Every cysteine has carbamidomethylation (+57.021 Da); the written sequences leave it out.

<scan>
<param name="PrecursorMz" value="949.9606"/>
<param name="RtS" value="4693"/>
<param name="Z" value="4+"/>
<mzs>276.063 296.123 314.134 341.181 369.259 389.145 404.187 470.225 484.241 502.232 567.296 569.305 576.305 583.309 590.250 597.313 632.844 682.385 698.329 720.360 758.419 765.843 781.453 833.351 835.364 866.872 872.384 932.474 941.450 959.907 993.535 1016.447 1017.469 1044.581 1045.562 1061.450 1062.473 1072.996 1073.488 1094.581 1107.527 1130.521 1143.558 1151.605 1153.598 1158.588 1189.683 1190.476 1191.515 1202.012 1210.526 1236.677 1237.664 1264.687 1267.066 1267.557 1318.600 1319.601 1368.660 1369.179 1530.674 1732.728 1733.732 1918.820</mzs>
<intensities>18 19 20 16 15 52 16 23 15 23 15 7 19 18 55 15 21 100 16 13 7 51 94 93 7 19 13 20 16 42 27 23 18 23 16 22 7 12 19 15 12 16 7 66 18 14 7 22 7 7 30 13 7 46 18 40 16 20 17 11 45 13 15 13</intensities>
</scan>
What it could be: {"IVRPTDVPDTGLLCDLLWSDPDKEIDGWGENDR": 0.99}
Modified residues: only the fixed ones
Formula: C165H254N44O57S
Error: +2.2 ppm
Share of listed intensity explained: 80%
Backbone bonds with an ion: 19 of 32
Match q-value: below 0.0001
Neutral mass: 3795.813 Da
Stretches of unproven order: I1-R3, P4-D6, P8-D9, S19-D20, P21-D22, K23-E24, I25-D26, G27-W28, G29-E30, N31-R33
Fragment matches: {"b6": 682.385, "b7": 781.453, "y7": 833.351, "b11": 1151.605, "y5": 590.250, "int(LCD)": 389.145, "y13²⁺": 765.843, "b12": 1264.687, "y13": 1530.674, "y16²⁺": 959.907, "y21²⁺ iso1": 1267.557, "y20²⁺": 1210.526, "b9": 993.535, "y17²⁺": 1016.447, "int(PDKE)": 470.225, "int(LLCD)": 502.232, "y9": 1061.450, "b12²⁺": 632.844, "int(PTD)": 314.134, "y11 iso1": 1319.601, "b11²⁺": 576.305, "y15²⁺": 866.872, "int(PTD-H2O)": 296.123, "int(PDKEI)": 583.309, "int(CD)": 276.063, "y21²⁺": 1267.066, "b24²⁺": 1368.660, "y3": 404.187, "y11": 1318.600, "y19²⁺": 1130.521, "int(PDK)": 341.181, "int(PDKEID)": 698.329, "b10": 1094.581, "y15 iso1": 1733.732, "b3": 369.259, "int(PDTGL)": 484.241, "b11-H2O²⁺": 567.296, "y16": 1918.820, "y15": 1732.728, "y18²⁺": 1072.996, "y20-NH3²⁺": 1202.012}

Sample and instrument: The sample under study is from Phaeodactylum tricornutum. Sample details: material: cells. The digesting enzyme was trypsin. Tandem mass spectra were obtained on Q Exactive Plus.